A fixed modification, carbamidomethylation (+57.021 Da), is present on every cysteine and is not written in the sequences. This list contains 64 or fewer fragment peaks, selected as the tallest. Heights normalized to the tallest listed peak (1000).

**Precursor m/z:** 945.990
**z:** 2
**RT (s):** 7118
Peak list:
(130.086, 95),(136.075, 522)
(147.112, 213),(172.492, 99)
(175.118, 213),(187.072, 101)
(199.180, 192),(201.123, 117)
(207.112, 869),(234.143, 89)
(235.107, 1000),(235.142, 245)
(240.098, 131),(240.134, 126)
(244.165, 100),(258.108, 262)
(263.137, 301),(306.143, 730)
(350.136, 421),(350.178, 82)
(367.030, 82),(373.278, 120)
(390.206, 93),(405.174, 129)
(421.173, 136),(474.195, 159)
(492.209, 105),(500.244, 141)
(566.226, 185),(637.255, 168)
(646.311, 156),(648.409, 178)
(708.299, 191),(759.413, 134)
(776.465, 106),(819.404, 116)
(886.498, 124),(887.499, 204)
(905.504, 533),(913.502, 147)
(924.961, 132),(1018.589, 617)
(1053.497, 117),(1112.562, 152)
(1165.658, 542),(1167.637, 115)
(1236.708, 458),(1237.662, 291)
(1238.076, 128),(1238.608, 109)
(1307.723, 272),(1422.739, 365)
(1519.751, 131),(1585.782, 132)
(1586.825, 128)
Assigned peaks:
130.086: y(1)-NH3
136.075: imm Y
147.112: y(1)
187.072: internal DA
207.112: a(2)
235.107: b(2)
240.098: internal EQ-H2O
258.108: internal EQ
306.143: b(3)
350.136: internal AYD
373.278: y(3)
405.174: internal EQF
421.173: internal AYDA
566.226: b(5)-H2O
637.255: b(6)-H2O
648.409: y(5)
708.299: b(7)-H2O
776.465: y(6)
887.499: y(7)-H2O
905.504: y(7)
1018.589: y(8)
1165.658: y(9)
1236.708: y(10)
1307.723: y(11)
Matches:
* SFAYDAAFIEQFQLIK: secure
Share of listed intensity explained: 64%
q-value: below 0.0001
Protein: Alpha-1,4 glucan phosphorylase (BATR1942_13275, A0ABM5M046)
Organism: Bacillus atrophaeus

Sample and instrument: Source organism: Bacillus atrophaeus ATCC 9372. Sample details: strain: ATCC 9372; material: spores; extract: SDS-PAGE single band, trypsin digest. The proteins underwent trypsin digestion. MS/MS acquired on Q Exactive HF.